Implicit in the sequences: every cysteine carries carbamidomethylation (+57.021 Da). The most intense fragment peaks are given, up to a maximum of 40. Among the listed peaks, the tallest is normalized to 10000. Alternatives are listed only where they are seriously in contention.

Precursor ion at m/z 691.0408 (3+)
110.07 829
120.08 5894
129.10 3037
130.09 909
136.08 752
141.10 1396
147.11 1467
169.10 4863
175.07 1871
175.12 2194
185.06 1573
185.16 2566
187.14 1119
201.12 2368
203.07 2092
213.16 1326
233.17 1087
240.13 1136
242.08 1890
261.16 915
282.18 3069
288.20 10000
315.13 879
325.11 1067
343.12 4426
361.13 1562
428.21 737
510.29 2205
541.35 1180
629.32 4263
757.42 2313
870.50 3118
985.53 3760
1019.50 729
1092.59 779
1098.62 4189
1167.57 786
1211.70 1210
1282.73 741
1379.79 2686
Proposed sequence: DSGTIFAPAILDIKPEDLR (very strong, 99%)
Mods: none; Formula: C93H151N23O30; Bond coverage: 12 of 18; Precursor neutral mass: 2070.101 Da
Fragment ions:
  120.08 Imm-F
  141.10 int(AP-CO)
  169.10 int(AP)
  175.07 a2
  175.12 y1
  185.06 b2-H2O
  203.07 b2
  233.17 int(IF-CO)
  240.13 int(APA)
  242.08 b3-H2O
  261.16 int(IF)
  282.18 int(PAI)
  288.20 y2
  343.12 b4-H2O
  361.13 b4
  510.29 int(PAILD)
  629.32 y5
  757.42 y6
  870.50 y7
  985.53 y8
  1098.62 y9
  1211.70 y10
  1282.73 y11
  1379.79 y12

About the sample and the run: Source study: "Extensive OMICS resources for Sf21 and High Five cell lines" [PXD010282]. The study covers Spodoptera frugiperda and Trichoplusia ni. Recorded for this sample: strain: Sf21; material: cells; extract: tryptic peptides, high pH reversed-phase prefractionated; method: MaxQuant Andromeda peak list, HCD FTMS. Proteolysis: trypsin. These are deconvoluted peaks, so an ion of higher charge, the precursor included, can appear at its 1+ m/z.